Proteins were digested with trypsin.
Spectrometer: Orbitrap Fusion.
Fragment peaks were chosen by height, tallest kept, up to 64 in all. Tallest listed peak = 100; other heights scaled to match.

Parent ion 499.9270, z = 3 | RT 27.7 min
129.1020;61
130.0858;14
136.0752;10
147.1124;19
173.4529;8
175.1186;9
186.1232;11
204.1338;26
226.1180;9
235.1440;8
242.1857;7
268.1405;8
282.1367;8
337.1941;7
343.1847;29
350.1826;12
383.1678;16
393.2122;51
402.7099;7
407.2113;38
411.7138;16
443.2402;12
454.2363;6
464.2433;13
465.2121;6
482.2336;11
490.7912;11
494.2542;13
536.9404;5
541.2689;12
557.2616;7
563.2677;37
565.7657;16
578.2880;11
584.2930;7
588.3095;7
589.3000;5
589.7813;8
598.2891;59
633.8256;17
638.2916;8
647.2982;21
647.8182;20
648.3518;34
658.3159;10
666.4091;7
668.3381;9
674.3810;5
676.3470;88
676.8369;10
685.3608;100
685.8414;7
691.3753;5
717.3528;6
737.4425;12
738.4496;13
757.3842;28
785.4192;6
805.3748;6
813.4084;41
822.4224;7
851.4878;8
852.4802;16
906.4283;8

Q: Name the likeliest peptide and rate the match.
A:
- [Gln->pyro-Glu]-QRGTHIHPGNNVGK - firm

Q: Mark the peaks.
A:
129.1020: y1-H2O+
130.0858: y1-NH3+
147.1124: y1+
186.1232: y2-H2O+
204.1338: y2+
268.1405: b2+
282.1367: b5++
343.1847: y7++
383.1678: internal PGNN
407.2113: b7++
411.7138: y8++
482.2336: internal PGNNV
494.2542: parent-NH3+++
541.2689: b10++
563.2677: b5+
588.3095: y6+
589.7813: b11-NH3++
598.2891: b11++
647.8182: b12++
648.3518: a6+
668.3381: y7-NH3+
676.3470: b6+
685.3608: y7+
785.4192: a7+
813.4084: b7+
822.4224: y8+

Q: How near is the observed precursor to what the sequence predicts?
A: Referenced to the computed m/z of 499.9272, the error is -0.3 ppm.